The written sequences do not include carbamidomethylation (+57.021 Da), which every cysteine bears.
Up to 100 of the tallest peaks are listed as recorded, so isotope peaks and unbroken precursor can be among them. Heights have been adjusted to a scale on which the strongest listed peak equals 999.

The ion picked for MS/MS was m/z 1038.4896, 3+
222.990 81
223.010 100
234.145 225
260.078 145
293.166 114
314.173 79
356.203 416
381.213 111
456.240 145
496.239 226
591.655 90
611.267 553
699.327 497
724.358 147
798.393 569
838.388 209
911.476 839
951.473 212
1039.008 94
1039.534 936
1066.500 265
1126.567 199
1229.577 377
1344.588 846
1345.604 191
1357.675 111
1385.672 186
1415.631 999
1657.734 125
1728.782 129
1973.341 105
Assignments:
234.145: y2
381.213: y3
496.239: y4
611.267: y5
724.358: y6
838.388: y7
951.473: y8
1066.500: y9
1229.577: y10
1344.588: y11
1415.631: y12
1657.734: y14
1728.782: y15
356.203: b3
699.327: b6
798.393: b7
911.476: b8
456.240: b8²⁺
1126.567: b10
1385.672: b12
1357.675: a12
314.173: int. AEL
Proposed peptides: {"RAQPMDVLQSCVAELADYDLNIDDFSK": 0.99}
Modified residues: only the fixed ones; Formula: C133H209N35O47S2; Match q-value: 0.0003; Organism: Nitrososphaera viennensis; Measured neutral mass: 3112.447 Da; Residues the ladder does not order: R1-Q3, P4-D6, Q9-S10, C11-V12, E14-L15, S26-K27

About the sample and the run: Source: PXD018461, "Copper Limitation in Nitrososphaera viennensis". The sample comes from Nitrososphaera viennensis EN76. The sample: strain: EN76; material: cells; treatment: copper limitation (TETA chelator); time: 13 days; extract: TRIzol protein extract. Digestion of the proteins employed trypsin. Data acquired on Q Exactive Plus. The software merged each recognised isotope cluster into one peak at charge 1.